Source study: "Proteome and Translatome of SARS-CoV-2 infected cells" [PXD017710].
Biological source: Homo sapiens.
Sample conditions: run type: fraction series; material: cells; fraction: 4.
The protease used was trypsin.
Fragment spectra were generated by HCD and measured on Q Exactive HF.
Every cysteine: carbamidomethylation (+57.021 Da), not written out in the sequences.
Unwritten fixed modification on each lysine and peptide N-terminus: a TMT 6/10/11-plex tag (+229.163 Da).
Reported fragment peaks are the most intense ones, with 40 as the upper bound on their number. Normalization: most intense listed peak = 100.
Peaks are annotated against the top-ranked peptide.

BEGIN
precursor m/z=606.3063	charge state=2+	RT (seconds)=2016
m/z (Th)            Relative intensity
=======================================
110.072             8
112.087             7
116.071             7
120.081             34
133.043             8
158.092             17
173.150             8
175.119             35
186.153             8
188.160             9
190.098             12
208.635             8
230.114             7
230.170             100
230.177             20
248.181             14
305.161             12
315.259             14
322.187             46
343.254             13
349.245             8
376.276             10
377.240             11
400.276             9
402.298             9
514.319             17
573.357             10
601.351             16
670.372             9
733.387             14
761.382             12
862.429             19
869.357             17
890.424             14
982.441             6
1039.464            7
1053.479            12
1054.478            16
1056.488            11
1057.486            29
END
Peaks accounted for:
| m/z | ion |
|---|---|
| 175.12 | y1 +R |
| 322.19 | y2 +F |
| 869.36 | y7 |
| 343.25 | b1 +L |
| 400.28 | b2 +G |
| 514.32 | b3 +N |
| 601.35 | b4 +S |
| 761.38 | b5 +C |
| 890.42 | b6 +E |
| 158.09 | y1-NH3 |
| 305.16 | y2-NH3 |
| 315.26 | a1 |
| 573.36 | a4 |
| 733.39 | a5 |
| 862.43 | a6 |
| 112.09 | R-NH3 immonium |
| 120.08 | F immonium |
| 133.04 | C(cam) immonium |
| 230.17 | cleaved tag |
Best match: LGNSCEFR (confidence 99%)
Elemental formula: C48[13C]4H83N14[15N]O16S | Monoisotopic mass: 1210.5967 Da | Share of listed intensity explained: 64% | Bonds covered: 7 of 7 | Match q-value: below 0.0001 | From protein: Double-stranded RNA-specific adenosine deaminase (ADAR, P55265) | Position in protein: 626-633 | Species: Homo sapiens | Measured neutral mass: 1210.598 Da | Order taken from the database: none